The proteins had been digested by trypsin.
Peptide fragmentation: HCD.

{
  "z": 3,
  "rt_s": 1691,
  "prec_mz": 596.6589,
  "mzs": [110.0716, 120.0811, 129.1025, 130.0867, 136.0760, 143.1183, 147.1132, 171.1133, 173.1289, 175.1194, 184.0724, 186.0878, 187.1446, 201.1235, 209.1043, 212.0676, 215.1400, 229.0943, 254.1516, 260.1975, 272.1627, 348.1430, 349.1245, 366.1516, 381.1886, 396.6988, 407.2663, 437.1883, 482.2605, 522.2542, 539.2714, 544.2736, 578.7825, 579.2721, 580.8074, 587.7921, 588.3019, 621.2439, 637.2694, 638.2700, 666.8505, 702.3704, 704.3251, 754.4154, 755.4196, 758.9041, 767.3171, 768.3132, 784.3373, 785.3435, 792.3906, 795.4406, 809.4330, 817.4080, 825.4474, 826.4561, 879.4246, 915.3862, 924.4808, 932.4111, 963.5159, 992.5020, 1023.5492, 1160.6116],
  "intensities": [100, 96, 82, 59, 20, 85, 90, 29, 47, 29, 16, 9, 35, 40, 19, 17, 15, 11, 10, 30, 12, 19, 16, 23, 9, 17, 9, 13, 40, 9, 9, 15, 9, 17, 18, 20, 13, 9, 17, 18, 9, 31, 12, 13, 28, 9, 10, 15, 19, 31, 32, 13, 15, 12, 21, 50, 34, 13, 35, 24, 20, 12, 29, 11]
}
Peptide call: GITIATAHVEYETVKR
Estimated probability: 99%
PTMs: none
Molecular formula: C79H130N22O25
Monoisotopic mass: 1786.9577 Da
Error: -1.6 ppm
Cleavages seen: 9 of 15
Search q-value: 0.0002
Identified fragments:
ion	m/z
imm(H)	110.0716
imm(Y)	136.0760
a2+	143.1183
b2+	171.1133
y1+	175.1194
b3-H2O+	254.1516
b3+	272.1627
internal ATAH	381.1886
y9++	580.8074
y11++	666.8505
y12++	702.3704
y13++	758.9041
y6+	795.4406
y14++	809.4330
y7+	924.4808
y8+	1023.5492
y9+	1160.6116
Probable co-eluting peptide: NNHAAEFFLK [z=2] - y1+ 147.1132, b2+ 229.0943, y2+ 260.1975, b3+ 366.1516, y3+ 407.2663, b4+ 437.1883, b6+ 637.2694, y6+ 754.4154, b7+ 784.3373, y7+ 825.4474